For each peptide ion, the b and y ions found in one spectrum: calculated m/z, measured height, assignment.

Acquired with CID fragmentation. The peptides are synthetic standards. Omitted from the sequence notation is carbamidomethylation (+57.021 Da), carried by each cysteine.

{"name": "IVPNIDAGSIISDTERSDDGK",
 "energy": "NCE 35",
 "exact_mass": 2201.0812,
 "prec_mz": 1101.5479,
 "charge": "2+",
 "peaks": [[1550.729, 100, "y15"], [907.412, 89, "y8"], [999.984, 67, "b19²⁺"], [1222.555, 58, "y11"], [1479.692, 56, "y14"], [889.924, 51, "y17²⁺"], [677.321, 38, "y6"], [1998.961, 36, "b19"], [775.868, 35, "y15²⁺"], [1665.756, 35, "y16"], [1028.495, 34, "b20²⁺"], [1045.006, 32, "y20²⁺"], [1109.471, 28, "y10"], [1422.671, 28, "y13"], [980.541, 28, "b10"], [884.957, 27, "b17²⁺"], [1022.439, 22, "y9"], [833.382, 20, "y16²⁺"], [1335.639, 19, "y12"], [1989.936, 18, "y19"], [1883.935, 16, "b18"], [1295.684, 16, "b13"], [668.323, 14, "y12²⁺"], [806.364, 14, "y7"], [841.441, 12, "b16²⁺"], [319.161, 12, "y3"], [537.340, 11, "b5"], [867.457, 11, "b9"], [946.945, 11, "y18²⁺"], [942.471, 11, "b18²⁺"], [1681.875, 10, "b16"], [780.425, 10, "b8"], [1768.908, 9, "b17"], [1525.774, 9, "b15"], [1180.657, 9, "b12"], [434.188, 9, "y4"], [652.366, 8, "b6"], [723.404, 8, "b7"], [740.350, 8, "y14²⁺"], [521.220, 6, "y5"], [424.255, 6, "b4"], [555.239, 5, "y10²⁺"], [1396.732, 5, "b14"], [611.781, 5, "y11²⁺"], [1892.883, 4, "y18"], [1778.840, 3, "y17"], [310.213, 2, "b3"]]}

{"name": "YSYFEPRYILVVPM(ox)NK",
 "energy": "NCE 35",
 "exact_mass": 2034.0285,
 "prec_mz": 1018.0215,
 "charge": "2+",
 "peaks": [[1530.799, 100, "b12"], [1431.731, 31, "b11"], [505.244, 27, "y4"], [1345.766, 9, "y11"], [604.312, 9, "y5"], [1332.662, 7, "b10"], [673.387, 4, "y11²⁺"], [1219.578, 4, "b9"], [892.974, 3, "y14²⁺"], [816.465, 2, "y7"], [703.381, 2, "y6"], [943.431, 2, "b7"], [1774.887, 2, "b14"], [811.442, 2, "y13²⁺"], [1106.494, 1, "b8"], [1474.809, 1, "y12"], [936.490, 1, "y15²⁺"], [1092.612, 1, "y9"], [690.277, 1, "b5"], [408.191, 1, "y3"], [666.835, 1, "b10²⁺"], [716.369, 1, "b11²⁺"], [737.908, 1, "y12²⁺"], [814.430, 1, "b13²⁺"], [1888.930, 1, "b15"], [561.234, 1, "b4"], [414.166, 1, "b3"], [1621.877, 1, "y13"], [610.293, 1, "b9²⁺"], [787.330, 1, "b6"], [1627.852, 1, "b13"], [465.278, 1, "y8²⁺"], [1248.713, 1, "y10"], [1784.940, 1, "y14"], [553.751, 1, "b8²⁺"]]}

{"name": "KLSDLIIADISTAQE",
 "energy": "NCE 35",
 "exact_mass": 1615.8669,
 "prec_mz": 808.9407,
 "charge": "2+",
 "peaks": [[783.497, 100, "b7"], [670.413, 98, "b6"], [1082.646, 95, "b10"], [947.468, 72, "y9"], [854.535, 71, "b8"], [834.384, 55, "y8"], [1341.762, 52, "b13"], [969.562, 38, "b9"], [671.385, 33, "b13²⁺"], [763.347, 32, "y7"], [535.236, 31, "y5"], [1169.678, 27, "b11"], [735.414, 25, "b14²⁺"], [648.320, 23, "y6"], [1270.725, 20, "b12"], [557.329, 14, "b5"], [1060.552, 12, "y10"], [276.119, 12, "y2"], [448.204, 9, "y4"], [347.156, 8, "y3"], [444.245, 4, "b4"], [1375.695, 3, "y13"], [635.866, 2, "b12²⁺"], [1173.636, 2, "y11"], [242.186, 2, "b2"], [1469.821, 1, "b14"], [329.218, 1, "b3"], [1288.663, 1, "y12"], [585.342, 1, "b11²⁺"], [485.284, 1, "b9²⁺"], [392.252, 1, "b7²⁺"], [1488.779, 1, "y14"]]}

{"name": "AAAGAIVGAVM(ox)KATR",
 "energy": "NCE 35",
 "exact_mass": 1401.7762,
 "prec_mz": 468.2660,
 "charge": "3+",
 "peaks": [[630.858, 100, "y13²⁺"], [531.310, 23, "y10²⁺"], [595.340, 17, "y12²⁺"], [425.234, 15, "y8²⁺"], [474.768, 11, "y9²⁺"], [475.299, 5, "y4"], [566.829, 5, "y11²⁺"], [455.261, 4, "b6"], [342.177, 4, "b5"], [554.330, 3, "b7"], [666.377, 3, "y14²⁺"], [143.081, 2, "b2"], [396.723, 2, "y7²⁺"], [214.119, 2, "b3"], [271.140, 1, "b4"], [361.205, 1, "y6²⁺"], [611.351, 1, "b8"], [347.204, 1, "y3"], [564.316, 1, "b13²⁺"], [622.334, 1, "y5"], [311.671, 1, "y5²⁺"], [276.167, 1, "y2"], [528.797, 1, "b12²⁺"], [175.119, 1, "y1"], [682.388, 1, "b9"], [614.840, 1, "b14²⁺"], [721.403, 1, "y6"], [928.492, 1, "b11"], [781.457, 1, "b10"], [849.461, 1, "y8"], [238.153, 1, "y4²⁺"], [792.440, 1, "y7"], [948.530, 1, "y9"], [174.106, 1, "y3²⁺"], [1056.587, 1, "b12"], [1189.672, 1, "y12"]]}

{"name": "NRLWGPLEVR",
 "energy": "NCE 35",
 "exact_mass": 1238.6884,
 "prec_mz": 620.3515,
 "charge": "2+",
 "peaks": [[966.516, 100, "b8"], [274.187, 57, "y2"], [856.468, 21, "y7"], [969.552, 21, "y8"], [670.388, 17, "y6"], [1065.584, 13, "b9"], [837.473, 7, "b7"], [271.151, 7, "b2"], [570.315, 6, "b4"], [613.367, 5, "y5"], [563.330, 3, "y9²⁺"], [627.336, 3, "b5"], [384.235, 2, "b3"], [175.119, 2, "y1"], [483.761, 1, "b8²⁺"], [516.314, 1, "y4"], [362.698, 1, "b6²⁺"], [533.296, 1, "b9²⁺"], [403.230, 1, "y3"], [724.389, 1, "b6"], [419.240, 1, "b7²⁺"], [428.737, 1, "y7²⁺"], [314.172, 1, "b5²⁺"], [1125.653, 1, "y9"]]}

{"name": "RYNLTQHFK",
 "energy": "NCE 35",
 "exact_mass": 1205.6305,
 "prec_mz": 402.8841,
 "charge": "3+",
 "peaks": [[434.215, 100, "b3"], [547.299, 97, "b4"], [559.299, 75, "y4"], [660.346, 55, "y5"], [530.770, 47, "b8²⁺"], [457.236, 41, "b7²⁺"], [431.240, 39, "y3"], [294.181, 39, "y2"], [324.677, 38, "b5²⁺"], [330.677, 33, "y5²⁺"], [387.219, 31, "y6²⁺"], [147.113, 20, "y1"], [776.405, 17, "b6"], [274.153, 16, "b4²⁺"], [648.346, 12, "b5"], [320.172, 11, "b2"], [216.124, 10, "y3²⁺"], [280.153, 7, "y4²⁺"], [444.240, 4, "y7²⁺"], [773.430, 3, "y6"], [913.464, 2, "b7"], [1060.532, 1, "b8"], [887.473, 1, "y7"]]}

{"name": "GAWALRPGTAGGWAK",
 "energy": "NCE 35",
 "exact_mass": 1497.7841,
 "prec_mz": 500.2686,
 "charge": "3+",
 "peaks": [[557.312, 100, "y11²⁺"], [592.830, 95, "y12²⁺"], [685.870, 45, "y13²⁺"], [328.187, 30, "b6²⁺"], [386.182, 28, "b4"], [491.267, 22, "b10²⁺"], [315.145, 18, "b3"], [422.719, 17, "y9²⁺"], [844.431, 13, "y9"], [548.288, 11, "b12²⁺"], [676.847, 7, "b14²⁺"], [655.367, 7, "b6"], [518.272, 4, "y5"], [455.748, 4, "b9²⁺"], [519.778, 3, "b11²⁺"], [589.309, 2, "y6"], [461.251, 2, "y4"], [405.224, 1, "b8²⁺"], [747.378, 1, "y8"], [404.229, 1, "y3"], [345.682, 1, "y7²⁺"], [374.193, 1, "y8²⁺"], [218.150, 1, "y2"], [376.714, 1, "b7²⁺"], [641.328, 1, "b13²⁺"], [690.357, 1, "y7"], [295.158, 1, "y6²⁺"], [721.389, 1, "y14²⁺"], [147.113, 1, "y1"], [809.442, 1, "b8"], [231.129, 1, "y4²⁺"], [752.420, 1, "b7"], [910.489, 1, "b9"]]}

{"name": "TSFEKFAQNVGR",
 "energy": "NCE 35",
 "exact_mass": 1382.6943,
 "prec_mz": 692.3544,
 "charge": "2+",
 "peaks": [[791.416, 100, "y7"], [644.347, 57, "y6"], [598.315, 37, "y10²⁺"], [919.511, 33, "y8"], [573.310, 19, "y5"], [740.361, 16, "b6"], [465.198, 15, "b4"], [641.831, 13, "y11²⁺"], [445.252, 12, "y4"], [460.259, 12, "y8²⁺"], [1048.553, 12, "y9"], [811.398, 10, "b7"], [524.780, 8, "y9²⁺"], [593.293, 6, "b5"], [1152.568, 6, "b10"], [939.457, 5, "b8"], [232.140, 5, "y2"], [331.209, 3, "y3"], [336.155, 3, "b3"], [1053.500, 2, "b9"], [1195.622, 2, "y10"], [1209.590, 2, "b11"], [527.254, 1, "b9²⁺"], [605.299, 1, "b11²⁺"], [396.212, 1, "y7²⁺"], [406.203, 1, "b7²⁺"], [470.232, 1, "b8²⁺"]]}

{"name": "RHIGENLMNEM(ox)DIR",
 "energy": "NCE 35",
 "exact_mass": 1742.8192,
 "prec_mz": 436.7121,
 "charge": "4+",
 "peaks": [[410.725, 100, "b7²⁺"], [533.267, 57, "b9²⁺"], [398.861, 39, "b10³⁺"], [403.230, 36, "y3"], [476.245, 35, "b8²⁺"], [397.179, 29, "y6²⁺"], [550.265, 26, "y4"], [340.158, 25, "y5²⁺"], [597.788, 20, "b10²⁺"], [317.832, 18, "b8³⁺"], [288.203, 17, "y2"], [447.873, 17, "b11³⁺"], [793.351, 16, "y6"], [175.119, 13, "y1"], [354.183, 13, "b6²⁺"], [486.215, 12, "b12³⁺"], [523.910, 12, "b13³⁺"], [462.699, 12, "y7²⁺"], [275.636, 11, "y4²⁺"], [407.251, 9, "b3"], [355.847, 8, "b9³⁺"], [679.308, 8, "y5"], [576.263, 7, "y9²⁺"], [671.306, 7, "b11²⁺"], [294.167, 6, "b2"], [794.366, 5, "y13²⁺"], [820.442, 4, "b7"], [728.819, 4, "b12²⁺"], [274.152, 4, "b7³⁺"], [297.161, 3, "b5²⁺"], [707.358, 3, "b6"], [202.119, 3, "y3²⁺"], [640.784, 3, "y10²⁺"], [593.315, 3, "b5"], [519.241, 2, "y8²⁺"], [236.458, 2, "b6³⁺"], [136.422, 2, "b3³⁺"], [669.295, 2, "y11²⁺"], [155.429, 2, "b4³⁺"], [198.443, 2, "b5³⁺"], [204.129, 2, "b3²⁺"], [951.483, 1, "b8"], [924.391, 1, "y7"]]}

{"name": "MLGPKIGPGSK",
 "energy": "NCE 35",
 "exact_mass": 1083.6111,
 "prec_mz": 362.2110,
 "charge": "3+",
 "peaks": [[420.751, 100, "y9²⁺"], [477.293, 26, "y10²⁺"], [245.132, 12, "b2"], [392.240, 3, "y8²⁺"], [279.666, 2, "y6²⁺"], [445.241, 2, "y5"], [388.219, 1, "y4"], [527.301, 1, "b5"], [558.325, 1, "y6"], [302.153, 1, "b3"], [194.613, 1, "y4²⁺"], [349.207, 1, "b7²⁺"], [223.124, 1, "y5²⁺"], [343.713, 1, "y7²⁺"], [291.166, 1, "y3"], [469.760, 1, "b10²⁺"], [697.407, 1, "b7"], [264.154, 1, "b5²⁺"], [640.385, 1, "b6"], [320.696, 1, "b6²⁺"], [397.733, 1, "b8²⁺"], [234.145, 1, "y2"], [147.113, 1, "y1"], [426.244, 1, "b9²⁺"], [399.206, 1, "b4"], [686.420, 1, "y7"], [117.576, 1, "y2²⁺"], [783.472, 1, "y8"], [794.459, 1, "b8"], [938.513, 1, "b10"]]}

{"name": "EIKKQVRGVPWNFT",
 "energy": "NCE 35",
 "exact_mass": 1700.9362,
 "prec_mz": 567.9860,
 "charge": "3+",
 "peaks": [[718.412, 100, "b12²⁺"], [791.946, 96, "b13²⁺"], [519.825, 18, "b9²⁺"], [267.134, 13, "y2"], [661.391, 8, "b11²⁺"], [664.309, 7, "y5"], [470.290, 2, "b8²⁺"], [441.780, 1, "b7²⁺"], [730.412, 1, "y12²⁺"], [381.177, 1, "y3"], [666.365, 1, "y11²⁺"], [243.134, 1, "b2"], [499.324, 1, "b4"], [1038.642, 1, "b9"], [250.166, 1, "b4²⁺"], [602.317, 1, "y10²⁺"], [820.399, 1, "y7"], [786.954, 1, "y13²⁺"], [538.288, 1, "y9²⁺"], [371.229, 1, "b3"], [763.377, 1, "y6"], [1135.695, 1, "b10"], [976.500, 1, "y8"], [939.573, 1, "b8"], [882.552, 1, "b7"], [186.118, 1, "b3²⁺"], [314.195, 1, "b5²⁺"], [627.382, 1, "b5"], [1321.774, 1, "b11"]]}

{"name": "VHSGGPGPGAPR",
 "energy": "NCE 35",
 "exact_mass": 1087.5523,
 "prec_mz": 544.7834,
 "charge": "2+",
 "peaks": [[852.432, 100, "y10"], [237.135, 42, "b2"], [765.400, 28, "y9"], [495.249, 26, "y11²⁺"], [651.357, 17, "y7"], [817.395, 15, "b10"], [272.172, 10, "y2"], [324.167, 10, "b3"], [708.379, 9, "y8"], [438.210, 8, "b5"], [497.283, 5, "y5"], [592.284, 4, "b7"], [381.188, 3, "b4"], [689.337, 2, "b8"], [343.209, 2, "y3"], [400.230, 2, "y4"], [746.358, 2, "b9"], [914.448, 1, "b11"], [457.728, 1, "b11²⁺"], [175.119, 1, "y1"], [554.305, 1, "y6"], [354.693, 1, "y8²⁺"], [426.720, 1, "y10²⁺"], [373.683, 1, "b9²⁺"], [383.204, 1, "y9²⁺"], [268.135, 1, "b6²⁺"], [409.201, 1, "b10²⁺"], [989.491, 1, "y11"]]}

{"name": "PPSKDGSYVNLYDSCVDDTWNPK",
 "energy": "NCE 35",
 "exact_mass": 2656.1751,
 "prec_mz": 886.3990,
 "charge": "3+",
 "peaks": [[718.838, 100, "b13²⁺"], [875.389, 98, "y7"], [1207.516, 92, "b21²⁺"], [1336.547, 65, "y11"], [1221.521, 64, "y10"], [974.458, 63, "y8"], [949.417, 40, "b17²⁺"], [1134.488, 37, "y9"], [1006.931, 31, "b18²⁺"], [760.362, 28, "y6"], [1499.611, 28, "y12"], [1158.579, 28, "b11"], [842.370, 27, "b15²⁺"], [645.336, 27, "y5"], [1150.494, 23, "b20²⁺"], [762.354, 22, "b14²⁺"], [931.452, 22, "b9"], [1045.495, 19, "b10"], [661.325, 18, "b12²⁺"], [579.793, 18, "b11²⁺"], [750.309, 13, "y12²⁺"], [832.384, 13, "b8"], [358.208, 13, "y3"], [544.288, 11, "y4"], [1321.642, 11, "b12"], [1057.455, 10, "b19²⁺"], [525.267, 9, "b5"], [523.251, 9, "b10²⁺"], [1436.669, 9, "b13"], [863.872, 8, "y14²⁺"], [913.407, 6, "y15²⁺"], [582.288, 6, "b6"], [669.320, 6, "b7"], [1256.042, 5, "b22²⁺"], [567.748, 5, "y9²⁺"], [410.240, 4, "b4"], [1124.479, 4, "y19²⁺"], [1523.701, 3, "b14"], [668.777, 3, "y11²⁺"], [1612.695, 3, "y13"], [1280.568, 3, "y22²⁺"], [466.230, 3, "b9²⁺"], [994.938, 3, "y16²⁺"], [1038.454, 3, "y17²⁺"], [1726.738, 2, "y14"], [1188.526, 2, "y20²⁺"], [282.145, 2, "b3"], [438.198, 2, "y7²⁺"], [1232.042, 1, "y21²⁺"], [263.137, 1, "b5²⁺"], [1683.732, 1, "b15"], [1897.827, 1, "b17"], [335.164, 1, "b7²⁺"], [1782.800, 1, "b16"]]}

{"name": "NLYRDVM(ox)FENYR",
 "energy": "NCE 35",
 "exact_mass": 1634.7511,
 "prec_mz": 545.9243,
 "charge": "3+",
 "peaks": [[704.819, 100, "y10²⁺"], [528.253, 15, "b8²⁺"], [728.336, 15, "y5"], [452.225, 8, "y3"], [228.134, 8, "b2"], [454.718, 8, "b7²⁺"], [438.189, 7, "y6²⁺"], [623.288, 7, "y9²⁺"], [761.361, 6, "y11²⁺"], [761.394, 6, "b6"], [581.268, 5, "y4"], [875.372, 3, "y6"], [662.326, 2, "b5"], [364.672, 2, "y5²⁺"], [487.724, 2, "y7²⁺"], [338.182, 2, "y2"], [908.429, 2, "b7"], [381.201, 2, "b6²⁺"], [391.198, 2, "b3"], [175.119, 2, "y1"], [731.327, 1, "b11²⁺"], [592.774, 1, "b9²⁺"], [274.153, 1, "b4²⁺"], [331.666, 1, "b5²⁺"], [1055.498, 1, "b8"], [974.440, 1, "y7"], [291.138, 1, "y4²⁺"], [1184.541, 1, "b9"]]}